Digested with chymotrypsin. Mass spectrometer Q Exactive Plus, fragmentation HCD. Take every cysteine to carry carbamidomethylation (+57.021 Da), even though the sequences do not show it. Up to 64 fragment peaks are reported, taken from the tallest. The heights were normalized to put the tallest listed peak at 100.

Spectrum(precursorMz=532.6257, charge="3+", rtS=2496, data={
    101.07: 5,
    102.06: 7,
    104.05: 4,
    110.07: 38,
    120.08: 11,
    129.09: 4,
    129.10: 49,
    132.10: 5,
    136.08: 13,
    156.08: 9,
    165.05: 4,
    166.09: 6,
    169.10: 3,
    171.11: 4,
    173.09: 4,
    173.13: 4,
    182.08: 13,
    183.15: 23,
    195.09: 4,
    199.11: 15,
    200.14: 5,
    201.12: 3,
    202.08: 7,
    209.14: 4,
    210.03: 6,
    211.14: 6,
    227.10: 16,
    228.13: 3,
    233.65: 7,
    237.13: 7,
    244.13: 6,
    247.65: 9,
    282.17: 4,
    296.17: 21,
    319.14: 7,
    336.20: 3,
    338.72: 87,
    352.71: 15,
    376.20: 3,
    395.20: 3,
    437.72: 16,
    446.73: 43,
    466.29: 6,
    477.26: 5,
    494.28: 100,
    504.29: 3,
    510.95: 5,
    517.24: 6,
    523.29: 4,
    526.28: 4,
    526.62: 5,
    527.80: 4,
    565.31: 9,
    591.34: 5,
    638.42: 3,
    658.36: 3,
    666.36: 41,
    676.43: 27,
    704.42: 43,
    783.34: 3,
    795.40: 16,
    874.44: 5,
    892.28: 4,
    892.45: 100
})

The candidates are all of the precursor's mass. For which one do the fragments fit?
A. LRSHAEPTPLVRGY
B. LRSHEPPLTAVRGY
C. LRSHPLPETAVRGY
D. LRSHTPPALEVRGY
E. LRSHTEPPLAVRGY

Candidate C: LRSHPLPETAVRGY. Matches (b and y ions) = 9 for A, 6 for B, 13 for C, 4 for D and 5 for E.

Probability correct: 99%
Assigned peaks: imm(E) at 102.06, imm(H) at 110.07, imm(Y) at 136.08, int(AV) at 171.11, int(TA) at 173.09, y1 at 182.08, int(PL-CO) at 183.15, int(PE-CO) at 199.11, int(PL) at 211.14, int(PE) at 227.10, b4²⁺ at 247.65, b5²⁺ at 296.17, b6²⁺ at 352.71, y3 at 395.20, y8-H2O²⁺ at 437.72, y8²⁺ at 446.73, a4 at 466.29, b4-NH3 at 477.26, b4 at 494.28, y5 at 565.31, b5 at 591.34, y6 at 666.36, a6 at 676.43, b6 at 704.42, y7 at 795.40, y8-H2O at 874.44, y8 at 892.45